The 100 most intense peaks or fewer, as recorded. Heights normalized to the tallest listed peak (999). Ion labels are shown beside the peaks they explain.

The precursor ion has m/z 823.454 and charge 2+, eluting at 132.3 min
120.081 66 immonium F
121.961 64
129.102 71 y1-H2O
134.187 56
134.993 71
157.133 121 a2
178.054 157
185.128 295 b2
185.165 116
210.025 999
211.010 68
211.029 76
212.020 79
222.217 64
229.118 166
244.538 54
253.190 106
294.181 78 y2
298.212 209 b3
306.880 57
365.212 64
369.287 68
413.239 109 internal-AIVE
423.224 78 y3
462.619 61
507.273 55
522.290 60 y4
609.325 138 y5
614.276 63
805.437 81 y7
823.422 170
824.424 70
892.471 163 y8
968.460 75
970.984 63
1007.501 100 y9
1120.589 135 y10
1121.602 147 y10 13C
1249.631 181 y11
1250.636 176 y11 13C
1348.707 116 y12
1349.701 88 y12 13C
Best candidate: IAIVELDSPVSVEFK
Confidence: near certain, 99%
Modifications: none
Molecular formula: C76H124N16O24
Intensity explained: 46%
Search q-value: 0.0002
Observed mass: 1644.893 Da
Residues whose order the peaks leave open: I1-A2, P9-V10, F14-K15

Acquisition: The study's record names Leishmania tarentolae and Trypanosoma cruzi cruzi. Proteins were digested with trypsin. Data acquired on Q Exactive.